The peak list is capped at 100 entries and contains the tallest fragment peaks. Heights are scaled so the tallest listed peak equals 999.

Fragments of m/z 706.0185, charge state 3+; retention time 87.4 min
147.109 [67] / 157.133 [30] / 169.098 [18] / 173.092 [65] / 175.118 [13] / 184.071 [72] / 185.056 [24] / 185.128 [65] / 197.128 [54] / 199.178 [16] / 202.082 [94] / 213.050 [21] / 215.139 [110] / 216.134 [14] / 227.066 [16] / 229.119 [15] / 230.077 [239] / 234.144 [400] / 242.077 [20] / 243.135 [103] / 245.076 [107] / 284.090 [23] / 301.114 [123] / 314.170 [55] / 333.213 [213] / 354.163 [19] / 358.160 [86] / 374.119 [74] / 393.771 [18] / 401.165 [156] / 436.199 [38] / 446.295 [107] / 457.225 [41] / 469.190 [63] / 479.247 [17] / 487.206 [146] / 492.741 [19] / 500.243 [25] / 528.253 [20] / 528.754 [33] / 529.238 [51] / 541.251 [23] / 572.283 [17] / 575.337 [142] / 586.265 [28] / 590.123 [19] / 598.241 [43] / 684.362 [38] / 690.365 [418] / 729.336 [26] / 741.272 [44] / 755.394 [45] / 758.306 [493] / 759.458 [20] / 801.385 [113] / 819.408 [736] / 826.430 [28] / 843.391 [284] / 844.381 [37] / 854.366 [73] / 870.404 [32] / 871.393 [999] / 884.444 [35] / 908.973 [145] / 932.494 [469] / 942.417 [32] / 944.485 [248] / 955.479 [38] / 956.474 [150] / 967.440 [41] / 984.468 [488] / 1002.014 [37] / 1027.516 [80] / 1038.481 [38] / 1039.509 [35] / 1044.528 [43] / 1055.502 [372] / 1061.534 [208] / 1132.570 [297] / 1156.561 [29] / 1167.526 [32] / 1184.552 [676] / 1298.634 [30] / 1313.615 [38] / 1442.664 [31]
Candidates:
  NDAADRDILAELEDELVSK, probability 0.99
PTMs: none
Calculated monoisotopic mass: 2115.0332 Da
Mass error: +0.2 ppm
Share of listed intensity explained: 81%
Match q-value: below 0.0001
Protein match: Maintenance of telomere capping protein 1 (SMACR_00555, A0A8S9A306)
Organism: Sordaria macrospora
Order taken from the database: N1-D2, A4-D7, S18-K19
Ions assigned: 234.144 [y2], 333.213 [y3], 446.295 [y4], 575.337 [y5], 690.365 [y6], 819.408 [y7], 932.494 [y8], 1061.534 [y9], 1132.570 [y10], 230.077 [b2], 301.114 [b3], 758.306 [b7], 871.393 [b8], 436.199 [b8²⁺], 984.468 [b9], 492.741 [b9²⁺], 1055.502 [b10], 528.253 [b10²⁺], 1184.552 [b11], 216.134 [y2-H2O], 215.139 [y4-NH3²⁺], 213.050 [b2-NH3], 284.090 [b3-NH3], 741.272 [b7-NH3], 854.366 [b8-NH3], 967.440 [b9-NH3], 1038.481 [b10-NH3], 1167.526 [b11-NH3], 202.082 [a2], 843.391 [a8], 956.474 [a9], 1027.516 [a10], 1156.561 [a11], 157.133 [int(LA-CO)], 185.128 [int(LA)], 227.066 [int(ED-H2O)], 229.119 [int(DI)], 243.135 [int(EL)], 245.076 [int(ED)], 314.170 [int(LAE)], 358.160 [int(LED)], 374.119 [int(EDE)], 457.225 [int(DELV)], 487.206 [int(ELED)], 500.243 [int(DRDI)]

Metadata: Biological source: Sordaria macrospora. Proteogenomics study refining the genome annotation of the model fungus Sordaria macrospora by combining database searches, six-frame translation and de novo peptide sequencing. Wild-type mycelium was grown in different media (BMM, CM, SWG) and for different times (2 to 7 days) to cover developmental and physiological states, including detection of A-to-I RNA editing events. The sample: strain: R19027 (wild type); genotype: wild type; genome: PRJNA391581; material: mycelium; time: 7 days; medium: BMM liquid medium; method: trypsin digestion, pH 8. Protease: trypsin.